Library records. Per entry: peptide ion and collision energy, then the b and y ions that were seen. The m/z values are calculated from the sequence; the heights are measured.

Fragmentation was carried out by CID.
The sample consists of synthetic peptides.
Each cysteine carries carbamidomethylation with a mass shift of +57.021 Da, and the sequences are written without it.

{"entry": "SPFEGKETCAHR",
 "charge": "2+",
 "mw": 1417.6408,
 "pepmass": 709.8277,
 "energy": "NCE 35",
 "data": [[312.178,454,"y(2)"],[332.160,909,"b(3)"],[383.215,757,"y(3)"],[451.219,152,"y(7)^2"],[461.203,1970,"b(4)"],[479.730,2424,"y(8)^2"],[518.225,606,"b(5)"],[543.246,1666,"y(4)"],[544.251,2121,"y(9)^2"],[617.785,9999,"y(10)^2"],[622.772,303,"b(11)^2"],[644.293,4243,"y(5)"],[646.320,2727,"b(6)"],[666.312,3181,"y(11)^2"],[773.336,7880,"y(6)"],[775.362,1061,"b(7)"],[876.410,757,"b(8)"],[901.431,2121,"y(7)"],[958.452,8788,"y(8)"],[1036.440,454,"b(9)"],[1087.495,4848,"y(9)"],[1107.478,909,"b(10)"],[1234.563,1363,"y(10)"],[1244.536,2273,"b(11)"]]}

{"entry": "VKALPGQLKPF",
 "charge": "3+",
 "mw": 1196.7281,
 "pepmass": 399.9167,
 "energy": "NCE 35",
 "data": [[166.086,1100,"y(1)"],[206.650,200,"b(4)^2"],[228.171,1100,"b(2)"],[252.663,1400,"y(4)^2"],[255.176,700,"b(5)^2"],[263.139,1700,"y(2)"],[283.687,1600,"b(6)^2"],[299.208,300,"b(3)"],[316.692,2400,"y(5)^2"],[345.203,300,"y(6)^2"],[347.716,6699,"b(7)^2"],[391.234,5698,"y(3)"],[393.729,6899,"y(7)^2"],[412.292,2199,"b(4)"],[450.271,500,"y(8)^2"],[468.305,600,"b(9)^2"],[485.790,1800,"y(9)^2"],[504.318,9999,"y(4)"],[509.345,200,"b(5)"],[516.832,1500,"b(10)^2"],[549.837,1899,"y(10)^2"],[566.366,1600,"b(6)"],[632.377,1200,"y(5)"],[689.398,700,"y(6)"],[694.425,700,"b(7)"],[786.451,200,"y(7)"]]}

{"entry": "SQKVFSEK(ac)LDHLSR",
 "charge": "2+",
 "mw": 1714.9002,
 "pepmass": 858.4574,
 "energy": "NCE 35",
 "data": [[262.151,400,"y(2)"],[344.193,600,"b(3)"],[375.235,700,"y(3)"],[443.261,2500,"b(4)"],[455.759,100,"y(7)^2"],[488.759,200,"b(8)^2"],[512.294,6498,"y(4)"],[545.301,300,"b(9)^2"],[563.796,100,"y(9)^2"],[590.330,1600,"b(5)"],[627.321,2500,"y(5)"],[637.330,400,"y(10)^2"],[671.344,700,"b(11)^2"],[677.362,600,"b(6)"],[686.865,1100,"y(11)^2"],[727.886,400,"b(12)^2"],[740.405,1800,"y(6)"],[750.912,5297,"y(12)^2"],[771.402,500,"b(13)^2"],[806.404,900,"b(7)"],[814.941,600,"y(13)^2"],[910.510,2400,"y(7)"],[976.510,1300,"b(8)"],[1039.553,1600,"y(8)"],[1089.594,1100,"b(9)"],[1126.585,5698,"y(9)"],[1204.621,4799,"b(10)"],[1273.654,9999,"y(10)"],[1341.680,1000,"b(11)"],[1372.722,3601,"y(11)"],[1454.764,1300,"b(12)"],[1500.817,500,"y(12)"],[1541.796,700,"b(13)"]]}

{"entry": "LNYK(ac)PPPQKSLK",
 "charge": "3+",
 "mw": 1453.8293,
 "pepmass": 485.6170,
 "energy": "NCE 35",
 "data": [[228.134,1200,"b(2)"],[391.198,800,"b(3)"],[399.248,500,"y(7)^2"],[447.774,6801,"y(8)^2"],[532.827,1899,"y(9)^2"],[561.303,500,"b(4)"],[614.358,9999,"y(10)^2"],[654.869,200,"b(11)^2"],[671.380,4499,"y(11)^2"],[700.435,100,"y(6)"],[894.541,800,"y(8)"]]}

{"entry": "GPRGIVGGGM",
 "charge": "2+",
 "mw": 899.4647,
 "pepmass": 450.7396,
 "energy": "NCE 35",
 "data": [[150.058,2400,"y(1)"],[207.080,3401,"y(2)"],[264.101,900,"y(3)"],[311.183,600,"b(3)"],[321.123,3999,"y(4)"],[347.703,200,"b(8)^2"],[368.204,300,"b(4)"],[376.214,2199,"b(9)^2"],[420.191,3300,"y(5)"],[422.229,1300,"y(9)^2"],[481.288,3701,"b(5)"],[580.357,9999,"b(6)"],[590.297,500,"y(7)"],[637.378,2400,"b(7)"],[694.399,4199,"b(8)"],[751.421,4499,"b(9)"]]}

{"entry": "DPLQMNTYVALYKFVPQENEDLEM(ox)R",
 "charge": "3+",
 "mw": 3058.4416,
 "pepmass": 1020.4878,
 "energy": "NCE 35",
 "data": [[322.154,200,"y(2)"],[326.171,500,"b(3)"],[451.197,200,"y(3)"],[454.230,1200,"b(4)"],[526.222,200,"y(8)^2"],[564.281,900,"y(4)"],[585.270,1000,"b(5)"],[590.251,100,"y(9)^2"],[638.777,4299,"y(10)^2"],[679.308,500,"y(5)"],[688.312,600,"y(11)^2"],[699.313,300,"b(6)"],[761.846,300,"y(12)^2"],[769.390,300,"b(13)^2"],[800.361,900,"b(7)"],[808.351,300,"y(6)"],[825.893,1899,"y(13)^2"],[842.924,1500,"b(14)^2"],[892.458,3701,"b(15)^2"],[907.425,2199,"y(14)^2"],[922.393,1200,"y(7)"],[940.984,600,"b(16)^2"],[963.424,1100,"b(8)"],[999.485,5000,"y(16)^2"],[1049.020,1800,"y(17)^2"],[1051.436,900,"y(8)"],[1062.492,1100,"b(9)"],[1069.535,300,"b(18)^2"],[1130.551,1800,"y(18)^2"],[1133.530,900,"b(10)"],[1179.495,400,"y(9)"],[1181.075,800,"y(19)^2"],[1191.078,400,"b(20)^2"],[1238.097,3701,"y(20)^2"],[1246.614,900,"b(11)"],[1248.591,500,"b(21)^2"],[1276.547,9999,"y(10)"],[1303.617,8100,"y(21)^2"],[1305.133,1200,"b(22)^2"],[1369.655,100,"b(23)^2"],[1375.616,700,"y(11)"],[1409.677,1200,"b(12)"],[1424.188,400,"y(23)^2"],[1443.172,200,"b(24)^2"],[1522.684,500,"y(12)"],[1537.772,200,"b(13)"],[1684.840,200,"b(14)"],[1783.909,1200,"b(15)"]]}

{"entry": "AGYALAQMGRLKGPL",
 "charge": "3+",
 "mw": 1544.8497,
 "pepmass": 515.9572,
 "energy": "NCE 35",
 "data": [[229.155,200,"y(2)"],[286.176,300,"y(3)"],[292.129,1100,"b(3)"],[342.232,200,"y(6)^2"],[363.166,1400,"b(4)"],[370.742,800,"y(7)^2"],[414.271,200,"y(4)"],[436.263,1000,"y(8)^2"],[476.250,1999,"b(5)"],[500.292,2700,"y(9)^2"],[510.258,1200,"b(10)^2"],[527.355,200,"y(5)"],[535.811,8598,"y(10)^2"],[547.287,600,"b(6)"],[566.800,100,"b(11)^2"],[592.353,6498,"y(11)^2"],[627.871,9999,"y(12)^2"],[630.848,700,"b(12)^2"],[659.358,400,"b(13)^2"],[675.346,200,"b(7)"],[707.885,1899,"b(14)^2"],[709.403,4399,"y(13)^2"],[737.914,2199,"y(14)^2"],[806.387,200,"b(8)"]]}